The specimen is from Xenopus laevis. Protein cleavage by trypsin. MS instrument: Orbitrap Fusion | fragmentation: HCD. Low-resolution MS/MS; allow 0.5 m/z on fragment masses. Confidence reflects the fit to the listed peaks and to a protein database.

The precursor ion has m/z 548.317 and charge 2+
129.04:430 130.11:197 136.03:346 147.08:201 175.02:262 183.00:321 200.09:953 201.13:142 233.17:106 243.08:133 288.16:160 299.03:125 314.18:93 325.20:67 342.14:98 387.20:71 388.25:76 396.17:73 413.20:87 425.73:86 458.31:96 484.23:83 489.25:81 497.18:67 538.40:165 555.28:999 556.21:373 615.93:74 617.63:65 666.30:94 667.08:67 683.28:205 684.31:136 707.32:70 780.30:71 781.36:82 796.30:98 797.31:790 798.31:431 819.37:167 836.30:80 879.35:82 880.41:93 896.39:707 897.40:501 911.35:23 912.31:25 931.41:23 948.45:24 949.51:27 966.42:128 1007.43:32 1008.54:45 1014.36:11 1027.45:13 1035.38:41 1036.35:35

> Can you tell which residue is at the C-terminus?
Arginine, i.e. R.

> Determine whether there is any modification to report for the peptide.
Negative.

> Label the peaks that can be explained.
y1 175.02, y2 288.16, y3 387.20, y4 458.31, y5 555.28, y6 683.28, y6(2+) 342.14, y7 797.31, y8 896.39, b2 200.09, b3 299.03, b4 413.20, y6-17 666.30, y8-17 879.35, y9-17 1007.43, b2-17 183.00, b4-17 396.17, y5 isotope 556.21, y7 isotope 798.31, y8 isotope 897.40

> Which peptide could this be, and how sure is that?
1. AQVNQPAVLR | 99%

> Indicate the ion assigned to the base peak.
m/z 555.28 is identified as y5, representing the last 5 residues (PAVLR), charge 1+.